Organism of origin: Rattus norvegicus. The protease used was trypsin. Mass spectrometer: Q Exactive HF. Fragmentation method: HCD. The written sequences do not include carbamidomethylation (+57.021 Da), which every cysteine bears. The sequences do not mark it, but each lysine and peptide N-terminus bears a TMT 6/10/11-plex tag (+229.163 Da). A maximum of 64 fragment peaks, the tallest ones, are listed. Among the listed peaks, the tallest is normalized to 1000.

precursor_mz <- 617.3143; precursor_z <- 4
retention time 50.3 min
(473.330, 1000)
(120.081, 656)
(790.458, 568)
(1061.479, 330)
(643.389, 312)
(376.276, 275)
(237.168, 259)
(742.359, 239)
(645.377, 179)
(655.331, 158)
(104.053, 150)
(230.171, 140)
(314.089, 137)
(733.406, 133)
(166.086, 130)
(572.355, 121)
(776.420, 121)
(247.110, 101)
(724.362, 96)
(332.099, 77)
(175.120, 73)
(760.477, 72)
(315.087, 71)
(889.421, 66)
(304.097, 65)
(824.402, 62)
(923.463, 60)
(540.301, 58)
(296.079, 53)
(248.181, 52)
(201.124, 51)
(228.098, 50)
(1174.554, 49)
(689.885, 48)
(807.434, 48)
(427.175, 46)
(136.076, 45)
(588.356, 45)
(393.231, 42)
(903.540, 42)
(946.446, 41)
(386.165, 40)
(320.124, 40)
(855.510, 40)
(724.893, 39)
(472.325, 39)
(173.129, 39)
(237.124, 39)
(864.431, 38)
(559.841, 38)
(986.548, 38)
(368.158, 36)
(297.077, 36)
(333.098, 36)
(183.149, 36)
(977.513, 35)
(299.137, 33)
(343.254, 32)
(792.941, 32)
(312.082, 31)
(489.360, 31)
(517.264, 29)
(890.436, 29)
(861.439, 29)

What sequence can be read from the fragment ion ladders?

The precursor m/z of 617.3143 at charge 4+ translates to a neutral mass of 2465.228 Da.

The y ions, taken from the C-terminus, build up from water plus a proton (19.018):
y1 376.276: +357.258 = K(+229.16)
y2 473.330: +97.054 = P
y3 588.356: +115.026 = a gap consistent with D
y4 645.377: +57.021 = G
y5 776.420: +131.043 = M
Delta mass, final y ion to intact peptide (MH+): 1689.82 = a stretch that the mass alone does not identify

b series | from N-terminus | start H+ (1.007):
b1 393.231: +392.224 = Y with the terminal +229.16
b2 540.301: +147.070 = F
b3 655.331: +115.030 = D
b4 742.359: +87.028 = S
b5 889.421: +147.062 = F
b6 946.446: +57.025 = G
b7 1061.479: +115.033 = D
b8 1174.554: +113.075 = L/I

Joining the ladders at b 1174.554 and y 776.420: 516.27 = a stretch that the mass alone does not identify

These steps get as far as YFDSFGDL[516.27]MG[115.026]PK, leaving the gaps open. Read L as L or I.

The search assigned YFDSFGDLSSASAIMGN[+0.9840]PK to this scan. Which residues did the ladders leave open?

516.27 Da is SSASAI, whose residues add up to 516.254.
115.026 Da is N[+0.9840], whose residues add up to 115.027.
The whole peptide comes to 2465.219 Da, against 2465.228 measured.

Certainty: 99%
Annotation:
376.276 → y1
473.330 → y2
237.168 → y2^2+
588.356 → y3
645.377 → y4
776.420 → y5
393.231 → b1
540.301 → b2
655.331 → b3
742.359 → b4
889.421 → b5
946.446 → b6
1061.479 → b7
1174.554 → b8
724.362 → b4-18
861.439 → a5
173.129 → int(LS-28)
201.124 → int(LS)
304.097 → int(MGN[+0.9840])
320.124 → int(FGD)
104.053 → Imm-M
120.081 → Imm-F
136.076 → Imm-Y
230.171 → tag ion